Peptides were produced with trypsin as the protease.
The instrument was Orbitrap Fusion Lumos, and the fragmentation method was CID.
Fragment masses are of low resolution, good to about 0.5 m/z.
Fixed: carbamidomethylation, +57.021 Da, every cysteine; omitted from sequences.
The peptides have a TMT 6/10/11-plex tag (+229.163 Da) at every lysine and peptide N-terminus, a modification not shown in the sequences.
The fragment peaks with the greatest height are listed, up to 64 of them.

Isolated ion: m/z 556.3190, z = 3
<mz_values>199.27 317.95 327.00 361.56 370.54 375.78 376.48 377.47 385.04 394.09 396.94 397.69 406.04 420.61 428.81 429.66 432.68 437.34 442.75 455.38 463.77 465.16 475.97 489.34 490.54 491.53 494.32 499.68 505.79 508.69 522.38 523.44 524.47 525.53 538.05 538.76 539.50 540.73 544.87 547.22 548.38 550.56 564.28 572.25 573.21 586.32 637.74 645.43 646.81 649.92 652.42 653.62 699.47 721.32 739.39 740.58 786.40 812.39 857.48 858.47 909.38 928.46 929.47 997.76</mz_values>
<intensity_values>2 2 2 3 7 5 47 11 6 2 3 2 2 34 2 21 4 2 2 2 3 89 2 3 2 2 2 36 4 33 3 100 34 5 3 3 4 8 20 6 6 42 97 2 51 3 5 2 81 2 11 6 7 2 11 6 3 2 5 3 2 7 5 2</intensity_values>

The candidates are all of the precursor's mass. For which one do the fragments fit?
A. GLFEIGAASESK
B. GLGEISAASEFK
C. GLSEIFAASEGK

Candidate B, GLGEISAASEFK. Tally of matched b and y ions: 4 for A, 12 for B and 1 for C.

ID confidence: almost certain
Fragment assignments: y1 (376.48); y2 (523.44); y3 (652.42); y4 (739.39); b4 (586.32); b5 (699.47); b6 (786.40); b7 (857.48); b7 2+ (429.66); b8 (928.46); b8 2+ (465.16); b9 2+ (508.69); b10 2+ (573.21); b11 2+ (646.81); b7-H2O 2+ (420.61); parent-H2O 3+ (550.56); y1 isotope (377.47); y2 isotope (524.47); y4 isotope (740.58); b7 isotope (858.47); b8 isotope (929.47)